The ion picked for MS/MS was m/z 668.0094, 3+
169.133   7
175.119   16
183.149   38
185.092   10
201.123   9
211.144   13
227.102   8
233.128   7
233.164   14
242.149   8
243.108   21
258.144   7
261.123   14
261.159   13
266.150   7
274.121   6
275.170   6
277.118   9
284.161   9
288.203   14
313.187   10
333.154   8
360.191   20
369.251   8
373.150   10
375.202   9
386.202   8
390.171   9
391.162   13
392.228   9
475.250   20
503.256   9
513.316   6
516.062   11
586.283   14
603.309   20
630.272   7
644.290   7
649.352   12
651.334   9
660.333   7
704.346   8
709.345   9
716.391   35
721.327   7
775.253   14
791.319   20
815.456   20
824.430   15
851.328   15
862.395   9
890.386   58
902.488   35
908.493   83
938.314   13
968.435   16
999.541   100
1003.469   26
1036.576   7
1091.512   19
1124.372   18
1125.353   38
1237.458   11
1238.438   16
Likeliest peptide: DDN[Deamidated]GKPYVLPSVLQAEQK (good, 90%)
Mods: deamidation on N3
Formula: C88H140N22O31
Theoretical neutral mass: 2001.0055 Da
Matched intensity: 40%
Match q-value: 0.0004
Protein match: Aspartate aminotransferase, mitochondrial (g.38564, A0A1B6GUC4)
Location: 70-87
Observed mass: 2001.006 Da
Peak labels: y2-NH3 = 258.144 | internal-PSV-H2O = 266.150 | y2 = 275.170 | internal-PSV = 284.161 | internal-LQA = 313.187 | internal-PYV = 360.191 | y3-H2O = 386.202 | y4 = 475.250 | y5-NH3 = 586.283 | y5 = 603.309 | y6 = 716.391 | b7 = 791.319 | y7 = 815.456 | a8 = 862.395 | b8 = 890.386 | y8 = 902.488 | y9 = 999.541 | b9 = 1003.469

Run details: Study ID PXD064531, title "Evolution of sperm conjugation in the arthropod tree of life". Experimental condition: organism: Cuerna striata; material: spermatostyles (pooled from several males); extract: SDS-PAGE gel slice, in-gel tryptic digest; fraction: gel slice 2. For digestion, trypsin was used. Measured on Orbitrap Fusion Lumos.